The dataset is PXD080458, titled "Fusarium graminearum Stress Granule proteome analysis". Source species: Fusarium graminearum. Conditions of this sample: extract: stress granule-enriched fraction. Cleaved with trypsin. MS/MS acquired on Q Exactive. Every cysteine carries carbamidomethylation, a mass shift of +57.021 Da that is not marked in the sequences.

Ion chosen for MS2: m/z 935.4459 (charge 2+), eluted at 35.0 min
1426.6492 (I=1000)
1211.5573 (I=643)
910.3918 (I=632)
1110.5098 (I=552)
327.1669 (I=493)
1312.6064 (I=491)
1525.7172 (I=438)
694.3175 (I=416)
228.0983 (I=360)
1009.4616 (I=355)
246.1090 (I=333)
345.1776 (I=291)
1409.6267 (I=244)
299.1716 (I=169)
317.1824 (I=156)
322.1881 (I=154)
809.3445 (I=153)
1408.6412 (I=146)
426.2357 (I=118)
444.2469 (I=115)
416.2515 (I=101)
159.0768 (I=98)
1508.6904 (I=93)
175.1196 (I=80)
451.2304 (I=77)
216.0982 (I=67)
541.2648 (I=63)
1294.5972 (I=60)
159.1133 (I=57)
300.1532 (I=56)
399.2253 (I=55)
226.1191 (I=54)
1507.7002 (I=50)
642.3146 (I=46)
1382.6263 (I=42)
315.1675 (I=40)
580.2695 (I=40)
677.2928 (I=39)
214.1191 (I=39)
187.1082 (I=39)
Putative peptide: TGSVVNTTTVTDNEEFR
Estimated probability: 99%
Mods: none
Chemical formula: C77H124N22O32
Calculated monoisotopic mass: 1868.8752 Da
Precursor mass error: +1.1 ppm
Peak labels:
159.0768: b2
159.1133: internal SV-CO
175.1196: y1
187.1082: internal SV
214.1191: internal VN
216.0982: internal NT
228.0983: b3-H2O
246.1090: b3
315.1675: internal VNT
317.1824: a4
322.1881: y2
327.1669: b4-H2O
345.1776: b4
416.2515: a5
426.2357: b5-H2O
444.2469: b5
451.2304: y3
541.2648: b6-NH3
580.2695: y4
642.3146: b7-NH3
677.2928: y5-NH3
694.3175: y5
809.3445: y6
910.3918: y7
1009.4616: y8
1110.5098: y9
1211.5573: y10
1294.5972: y11-H2O
1312.6064: y11
1408.6412: y12-H2O
1409.6267: y12-NH3
1426.6492: y12
1507.7002: y13-H2O
1508.6904: y13-NH3
1525.7172: y13